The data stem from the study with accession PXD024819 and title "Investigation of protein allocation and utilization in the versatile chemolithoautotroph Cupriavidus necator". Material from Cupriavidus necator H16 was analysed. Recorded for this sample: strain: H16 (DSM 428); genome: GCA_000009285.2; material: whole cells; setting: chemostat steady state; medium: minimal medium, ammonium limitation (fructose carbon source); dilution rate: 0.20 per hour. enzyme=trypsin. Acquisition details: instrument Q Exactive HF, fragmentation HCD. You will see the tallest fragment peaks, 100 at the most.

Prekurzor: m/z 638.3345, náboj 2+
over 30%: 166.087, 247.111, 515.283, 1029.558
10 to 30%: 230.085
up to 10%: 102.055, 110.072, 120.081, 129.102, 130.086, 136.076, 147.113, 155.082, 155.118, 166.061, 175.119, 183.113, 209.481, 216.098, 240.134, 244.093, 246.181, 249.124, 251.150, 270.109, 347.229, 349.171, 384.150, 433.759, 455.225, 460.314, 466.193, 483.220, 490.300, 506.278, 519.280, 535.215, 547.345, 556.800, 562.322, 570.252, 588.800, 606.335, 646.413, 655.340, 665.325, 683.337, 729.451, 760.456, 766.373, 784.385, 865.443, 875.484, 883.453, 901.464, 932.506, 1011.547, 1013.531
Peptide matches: {"VM(ox)PGDNVSITVK": "confident"}
Elemental formula: C54H94N14O19S | Monoisotopic mass: 1274.6540 Da | Error: +0.3 ppm | Matched intensity: 53% | Bond coverage: 11 of 11 | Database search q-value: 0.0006 | Source protein: Elongation factor Tu (tuf1, Q0K5Z9) | Position in protein: 353-364 | Protein's organism: Cupriavidus necator | Measured neutral mass: 1274.654 Da | Peptide ends: one end was not made by the enzyme | Order not shown by the fragments: none
Assignments: {"y1+": 147.113, "y2+": 246.181, "y3+": 347.229, "y4+": 460.314, "y5+": 547.345, "y6+": 646.413, "y7+": 760.456, "y8+": 875.484, "y9+": 932.506, "y10+": 1029.558, "y10++": 515.283, "y11++": 588.800, "b2+": 247.111, "y1-H2O+": 129.102, "y1-NH3+": 130.086, "y10-H2O+": 1011.547, "y10-H2O++": 506.278, "y11-CH4SO++": 556.800, "b2-CH4SO+": 183.113, "b7-CH4SO+": 665.325, "b9-CH4SO+": 865.443, "precursor-CH4SO++": 606.335, "internal PG": 155.082, "internal PGD": 270.109, "internal PGDN": 384.150, "internal PGDNV": 483.220, "internal PGDNVS": 570.252}